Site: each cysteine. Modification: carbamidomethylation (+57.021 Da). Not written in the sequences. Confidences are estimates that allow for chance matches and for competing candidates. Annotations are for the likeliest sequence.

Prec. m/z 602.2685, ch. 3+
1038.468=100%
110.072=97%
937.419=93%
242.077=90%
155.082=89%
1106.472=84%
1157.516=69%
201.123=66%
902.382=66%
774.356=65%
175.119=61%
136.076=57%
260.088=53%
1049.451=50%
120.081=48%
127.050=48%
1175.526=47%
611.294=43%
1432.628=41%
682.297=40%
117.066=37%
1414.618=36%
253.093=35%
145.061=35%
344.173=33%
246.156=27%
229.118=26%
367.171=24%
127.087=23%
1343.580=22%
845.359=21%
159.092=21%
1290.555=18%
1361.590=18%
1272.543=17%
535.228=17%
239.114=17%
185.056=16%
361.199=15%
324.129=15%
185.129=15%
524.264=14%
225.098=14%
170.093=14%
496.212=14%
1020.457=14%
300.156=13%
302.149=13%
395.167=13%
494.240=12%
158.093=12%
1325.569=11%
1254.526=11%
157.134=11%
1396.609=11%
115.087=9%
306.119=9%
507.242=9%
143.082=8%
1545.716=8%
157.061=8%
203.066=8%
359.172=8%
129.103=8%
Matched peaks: y1 (175.119), y2 (361.199), y3 (524.264), y4 (611.294), y5 (774.356), y6 (937.419), y7 (1038.468), y8 (1175.526), y9 (1290.555), y10 (1361.590), y11 (1432.628), y12 (1545.716), b2 (145.061), b3 (260.088), y1-NH3 (158.093), y2-NH3 (344.173), y7-H2O (1020.457), y8-H2O (1157.516), y9-H2O (1272.543), y10-H2O (1343.580), y11-H2O (1414.618), b2-H2O (127.050), b3-H2O (242.077), a2 (117.066), int(AA-CO) (115.087), int(AA) (143.082), int(LA-CO) (157.134), int(SD-H2O) (185.056), int(LA) (185.129), int(DL-CO) (201.123), int(SD) (203.066), int(DH-CO) (225.098), int(DL) (229.118), int(HT) (239.114), int(DH) (253.093), int(DLA) (300.156), int(ADH) (324.129), int(AADH) (395.167), H immonium (110.072), Y immonium (136.076), W immonium (159.092)
Peptide call: GSDLAADHTYYSYWR (firm, 99%)
Modified residues: none
Calculated monoisotopic mass: 1803.7853 Da
Error: -0.9 ppm
Share of listed intensity explained: 70%
Observed mass: 1803.784 Da

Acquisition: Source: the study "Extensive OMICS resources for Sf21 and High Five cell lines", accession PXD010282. The study's record names Spodoptera frugiperda and Trichoplusia ni. Conditions of this sample: strain: Sf21; material: cells; extract: tryptic peptides, high pH reversed-phase prefractionated; method: MaxQuant Andromeda peak list, HCD FTMS. Digestion enzyme: trypsin. Processing: isotope clusters collapsed and converted to charge 1; other peaks left as measured.